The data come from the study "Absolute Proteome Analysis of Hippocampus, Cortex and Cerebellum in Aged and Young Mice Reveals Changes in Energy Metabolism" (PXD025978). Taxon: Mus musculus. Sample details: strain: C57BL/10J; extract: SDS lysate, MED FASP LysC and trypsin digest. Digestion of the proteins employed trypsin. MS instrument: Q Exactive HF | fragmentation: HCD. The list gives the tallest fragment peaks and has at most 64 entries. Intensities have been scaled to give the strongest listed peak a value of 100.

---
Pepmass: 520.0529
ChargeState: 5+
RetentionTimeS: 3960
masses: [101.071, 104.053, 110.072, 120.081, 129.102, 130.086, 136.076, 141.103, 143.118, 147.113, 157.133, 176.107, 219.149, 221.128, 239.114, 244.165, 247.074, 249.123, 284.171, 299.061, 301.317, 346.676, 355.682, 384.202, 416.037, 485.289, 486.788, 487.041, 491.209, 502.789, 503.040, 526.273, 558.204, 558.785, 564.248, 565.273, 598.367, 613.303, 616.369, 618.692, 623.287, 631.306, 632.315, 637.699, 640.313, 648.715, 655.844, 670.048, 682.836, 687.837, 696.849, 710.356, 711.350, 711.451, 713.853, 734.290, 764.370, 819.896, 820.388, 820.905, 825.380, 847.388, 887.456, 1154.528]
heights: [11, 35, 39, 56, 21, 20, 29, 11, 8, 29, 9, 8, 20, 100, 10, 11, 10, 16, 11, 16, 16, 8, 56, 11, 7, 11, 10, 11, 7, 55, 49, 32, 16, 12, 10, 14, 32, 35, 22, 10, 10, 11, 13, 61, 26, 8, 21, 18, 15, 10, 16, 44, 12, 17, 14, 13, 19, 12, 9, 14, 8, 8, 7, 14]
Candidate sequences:
  TFFVHTPNRTYYLMDPSGNAHK [0.99]
Modifications: none; Error: -1.8 ppm; Matched intensity: 50%; Bonds covered: 11 of 21; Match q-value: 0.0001; Precursor neutral mass: 2595.228 Da; Order taken from the database: T1-F2, F3-H5, T6-Y11, G18-A20
Fragment assignments:
104.053 imm(M)
110.072 imm(H)
120.081 imm(F)
129.102 y1-H2O
130.086 y1-NH3
136.076 imm(Y)
147.113 y1
221.128 a2
239.114 internal HT
247.074 internal MD
249.123 b2
284.171 y2
346.676 y7-H2O 2+
355.682 y7 2+
384.202 internal FVH
526.273 y5
564.248 internal PSGNAH
613.303 y6
632.315 b5
682.836 b11 2+
710.356 y7
764.370 b12 2+
820.905 b13 2+
825.380 y8